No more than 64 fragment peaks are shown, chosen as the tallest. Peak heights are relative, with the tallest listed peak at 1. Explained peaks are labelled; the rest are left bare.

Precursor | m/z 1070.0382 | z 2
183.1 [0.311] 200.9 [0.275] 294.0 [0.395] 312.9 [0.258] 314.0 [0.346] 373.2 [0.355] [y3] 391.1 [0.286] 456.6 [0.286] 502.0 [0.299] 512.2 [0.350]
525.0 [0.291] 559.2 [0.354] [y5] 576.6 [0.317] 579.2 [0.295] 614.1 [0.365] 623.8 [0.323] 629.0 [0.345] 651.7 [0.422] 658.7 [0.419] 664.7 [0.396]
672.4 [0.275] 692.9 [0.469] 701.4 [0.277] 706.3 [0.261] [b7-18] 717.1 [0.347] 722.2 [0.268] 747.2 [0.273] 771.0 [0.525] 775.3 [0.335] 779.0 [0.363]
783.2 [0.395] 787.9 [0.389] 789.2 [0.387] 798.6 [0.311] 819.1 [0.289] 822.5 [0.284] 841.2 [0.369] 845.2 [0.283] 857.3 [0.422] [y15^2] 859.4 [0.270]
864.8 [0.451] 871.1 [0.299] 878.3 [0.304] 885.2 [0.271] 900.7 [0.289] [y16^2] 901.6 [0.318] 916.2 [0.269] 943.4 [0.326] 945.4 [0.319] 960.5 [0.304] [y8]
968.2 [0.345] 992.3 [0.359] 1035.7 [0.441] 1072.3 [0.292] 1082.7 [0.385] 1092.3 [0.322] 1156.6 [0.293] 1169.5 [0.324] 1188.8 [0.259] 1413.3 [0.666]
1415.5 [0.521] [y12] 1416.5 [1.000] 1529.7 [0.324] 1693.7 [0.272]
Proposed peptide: EPISLALPENDSQWADVVR
Confidence in the match: 0.90
Formula: C94H147N25O32
Precursor mass error: -1.2 ppm
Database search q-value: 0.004
Species: Trichodesmium erythraeum
Residues whose order the peaks leave open: E1-I3, L5-L7, P8-D11, S12-W14, A15-D16, V17-R19

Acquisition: The sample material stems from Trichodesmium erythraeum IMS101. The digest was prepared with trypsin. Instrument of acquisition: Orbitrap Fusion. Fragment m/z values are accurate only to about 0.5.